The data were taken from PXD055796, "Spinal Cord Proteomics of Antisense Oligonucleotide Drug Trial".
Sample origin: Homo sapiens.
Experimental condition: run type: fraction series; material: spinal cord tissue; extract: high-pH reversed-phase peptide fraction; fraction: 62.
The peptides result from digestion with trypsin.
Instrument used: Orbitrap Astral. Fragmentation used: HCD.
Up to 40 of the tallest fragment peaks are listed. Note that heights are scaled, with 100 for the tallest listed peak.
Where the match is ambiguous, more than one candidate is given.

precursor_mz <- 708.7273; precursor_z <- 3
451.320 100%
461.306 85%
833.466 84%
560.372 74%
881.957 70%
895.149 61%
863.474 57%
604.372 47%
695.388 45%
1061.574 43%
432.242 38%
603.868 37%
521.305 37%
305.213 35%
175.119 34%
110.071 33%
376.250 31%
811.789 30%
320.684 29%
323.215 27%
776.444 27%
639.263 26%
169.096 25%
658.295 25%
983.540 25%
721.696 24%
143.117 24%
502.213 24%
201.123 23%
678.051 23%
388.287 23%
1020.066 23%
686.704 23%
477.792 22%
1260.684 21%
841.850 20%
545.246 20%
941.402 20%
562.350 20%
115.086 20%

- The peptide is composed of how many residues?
  A total of 15 residues.

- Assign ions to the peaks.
  451.320 → y1
695.388 → y3
863.474 → y5
432.242 → y5 2+
461.306 → b2
560.372 → b3
776.444 → b5
833.466 → b6
1061.574 → b8
562.350 → y2-H2O
169.096 → internal PA
201.123 → internal VT
305.213 → whole tag

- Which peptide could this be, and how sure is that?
  1. (tmtpro)-GVVTN(deam)GLDLSPADEK(tmtpro) 98%

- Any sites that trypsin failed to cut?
  There are none.